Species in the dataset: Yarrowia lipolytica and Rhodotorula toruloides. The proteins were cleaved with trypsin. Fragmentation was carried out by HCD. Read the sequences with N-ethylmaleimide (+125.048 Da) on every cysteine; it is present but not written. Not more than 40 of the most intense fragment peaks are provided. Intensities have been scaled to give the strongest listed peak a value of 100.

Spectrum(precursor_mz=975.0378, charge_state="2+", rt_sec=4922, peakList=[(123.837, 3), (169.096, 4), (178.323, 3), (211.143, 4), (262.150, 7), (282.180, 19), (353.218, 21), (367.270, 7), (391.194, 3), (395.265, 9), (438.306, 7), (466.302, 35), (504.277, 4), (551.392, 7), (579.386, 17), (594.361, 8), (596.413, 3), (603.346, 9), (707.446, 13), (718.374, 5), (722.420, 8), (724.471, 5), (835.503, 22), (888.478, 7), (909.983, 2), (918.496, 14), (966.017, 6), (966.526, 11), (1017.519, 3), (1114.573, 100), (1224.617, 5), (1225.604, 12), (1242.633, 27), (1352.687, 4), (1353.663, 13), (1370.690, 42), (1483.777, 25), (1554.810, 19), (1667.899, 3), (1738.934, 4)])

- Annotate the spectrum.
  262.15 [y2]; 391.19 [y3]; 504.28 [y4]; 603.35 [y5]; 718.37 [y6]; 888.48 [y8]; 1017.52 [y9]; 1114.57 [y10]; 1242.63 [y11]; 1370.69 [y12]; 1483.78 [y13]; 1554.81 [y14]; 1667.90 [y15]; 1738.93 [y16]; 918.50 [y17 2+]; 211.14 [b2]; 282.18 [b3]; 395.27 [b4]; 466.30 [b5]; 579.39 [b6]; 707.45 [b7]; 835.50 [b8]; 1224.62 [y11-H2O]; 1225.60 [y11-NH3]; 1352.69 [y12-H2O]; 1353.66 [y12-NH3]; 909.98 [y17-NH3 2+]; 367.27 [a4]; 438.31 [a5]; 551.39 [a6]; 966.53 [p-NH3 2+]; 169.10 [int PA]; 353.22 [int PALA]; 594.36 [int PALAIQ]

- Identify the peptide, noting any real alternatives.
    IPALAIQQPEGLDVLESR: near certain

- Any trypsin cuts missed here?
  None.